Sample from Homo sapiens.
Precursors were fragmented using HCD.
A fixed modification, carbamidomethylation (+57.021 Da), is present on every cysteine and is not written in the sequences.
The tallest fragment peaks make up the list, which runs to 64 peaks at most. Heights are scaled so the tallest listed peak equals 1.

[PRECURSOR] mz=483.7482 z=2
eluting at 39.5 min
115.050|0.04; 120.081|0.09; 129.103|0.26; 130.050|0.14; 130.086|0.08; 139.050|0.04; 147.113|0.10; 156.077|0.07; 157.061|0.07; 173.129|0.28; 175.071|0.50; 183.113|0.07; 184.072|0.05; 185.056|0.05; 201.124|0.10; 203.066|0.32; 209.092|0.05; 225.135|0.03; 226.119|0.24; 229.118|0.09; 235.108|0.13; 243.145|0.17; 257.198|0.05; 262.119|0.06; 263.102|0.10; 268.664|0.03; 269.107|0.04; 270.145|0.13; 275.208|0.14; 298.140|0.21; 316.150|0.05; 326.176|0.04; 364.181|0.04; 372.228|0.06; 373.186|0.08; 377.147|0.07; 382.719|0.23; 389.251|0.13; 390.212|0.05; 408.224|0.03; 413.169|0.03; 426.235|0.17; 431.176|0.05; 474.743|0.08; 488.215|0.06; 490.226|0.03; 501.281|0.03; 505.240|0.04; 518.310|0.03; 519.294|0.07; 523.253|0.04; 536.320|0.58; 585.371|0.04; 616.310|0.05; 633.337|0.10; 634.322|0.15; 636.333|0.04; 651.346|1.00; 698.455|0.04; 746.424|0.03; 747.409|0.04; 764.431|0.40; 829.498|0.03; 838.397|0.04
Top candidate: DSLDFNKK
Estimated probability: 99%
Modifications: none | Chemical formula: C42H67N11O15 | Calculated monoisotopic mass: 965.4818 Da | Bonds covered: 7 of 7 | Neutral mass: 965.482 Da
Fragment assignments:
120.08,imm(F)
129.10,y1-H2O
130.09,y1-NH3
147.11,y1
173.13,SL-CO internal
175.07,a2
183.11,SL-H2O internal
185.06,b2-H2O
201.12,SL internal
203.07,b2
229.12,LD internal
235.11,DF-CO internal
243.15,NK internal
257.20,y2-H2O
262.12,FN internal
263.10,DF internal
268.66,y4++
275.21,y2
298.14,b3-H2O
316.15,b3
326.18,y5++
372.23,y3-NH3
377.15,DFN internal
382.72,y6++
389.25,y3
390.21,FNK internal
413.17,b4-H2O
426.24,y7++
431.18,b4
474.74,parent-H2O++
490.23,LDFN internal
505.24,DFNK internal
518.31,y4-H2O
519.29,y4-NH3
536.32,y4
633.34,y5-H2O
634.32,y5-NH3
651.35,y5
746.42,y6-H2O
747.41,y6-NH3
764.43,y6